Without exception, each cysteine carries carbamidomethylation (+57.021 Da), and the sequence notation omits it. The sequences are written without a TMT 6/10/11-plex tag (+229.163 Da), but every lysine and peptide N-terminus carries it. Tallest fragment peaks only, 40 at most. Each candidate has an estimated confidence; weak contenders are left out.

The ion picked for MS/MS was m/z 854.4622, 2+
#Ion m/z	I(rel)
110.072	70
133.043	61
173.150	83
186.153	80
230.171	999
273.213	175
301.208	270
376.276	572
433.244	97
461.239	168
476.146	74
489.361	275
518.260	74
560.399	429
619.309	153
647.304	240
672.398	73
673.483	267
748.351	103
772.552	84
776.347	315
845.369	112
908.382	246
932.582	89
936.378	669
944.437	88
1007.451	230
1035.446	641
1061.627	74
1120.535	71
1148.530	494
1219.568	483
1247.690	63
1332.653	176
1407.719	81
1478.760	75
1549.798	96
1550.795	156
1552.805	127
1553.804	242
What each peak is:
y1: 376.276
y2: 489.361
y3: 560.399
y4: 673.483
y5: 772.552
y6: 932.582
y7: 1061.627
y9: 1247.690
y10: 1407.719
b1: 301.208
b2: 461.239
b3: 518.260
b4: 647.304
b5: 776.347
b6: 936.378
b7: 1035.446
b8: 1148.530
b9: 1219.568
b10: 1332.653
a1: 273.213
a2: 433.244
a4: 619.309
a5: 748.351
a6: 908.382
a7: 1007.451
a8: 1120.535
CGEE internal: 476.146
Imm-C(cam): 133.043
tag ion: 230.171
Proposed sequence: ACGEECVIAIK, high
Modifications: only the fixed ones | Molecular formula: C67[13C]8H128N16[15N]2O22S2 | Matched intensity: 86% | Backbone bonds with an ion: 10 of 10 | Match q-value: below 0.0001 | Source protein: Eukaryotic translation initiation factor 5A (eEF5, Q9GU68) | Residues: 142-152 | Taxon: Drosophila melanogaster | Order taken from the database: none

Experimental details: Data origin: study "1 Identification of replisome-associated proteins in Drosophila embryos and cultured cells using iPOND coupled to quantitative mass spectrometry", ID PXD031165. Sample origin: Drosophila melanogaster. Experimental condition: extract: iPOND streptavidin pull-down of EdU-labelled nascent chromatin; multiplexed conditions: EdU pulse and thymidine chase replicates. The peptides come from proteins digested with trypsin. The experiment used HCD for fragmentation.